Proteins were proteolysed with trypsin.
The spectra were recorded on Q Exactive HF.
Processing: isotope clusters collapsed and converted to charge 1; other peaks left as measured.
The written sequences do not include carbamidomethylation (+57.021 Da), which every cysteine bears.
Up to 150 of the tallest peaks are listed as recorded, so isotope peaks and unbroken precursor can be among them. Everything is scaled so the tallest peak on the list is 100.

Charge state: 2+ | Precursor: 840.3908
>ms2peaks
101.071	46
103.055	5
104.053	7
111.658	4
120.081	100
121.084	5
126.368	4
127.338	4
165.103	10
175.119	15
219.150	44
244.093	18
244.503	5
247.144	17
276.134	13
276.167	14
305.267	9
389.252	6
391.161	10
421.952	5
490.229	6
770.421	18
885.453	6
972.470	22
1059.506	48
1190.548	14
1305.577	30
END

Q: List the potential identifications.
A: VFQDMSSDFSFITR
Confidence in the match: 99%
Other possibilities: none found

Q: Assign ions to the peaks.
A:
y1	175.119
y2	276.167
y3	389.252
y6	770.421
y7	885.453
y8	972.470
y9	1059.506
y10	1190.548
y11	1305.577
b2	247.144
b4	490.229
a2	219.150
internal QD	244.093
internal FQ	276.134
internal FQD	391.161
imm. Q	101.071
imm. M	104.053
imm. F	120.081
imm. F M+1	121.084

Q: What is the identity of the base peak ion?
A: The identity of the m/z 120.081 peak is imm. F: the immonium ion of phenylalanine.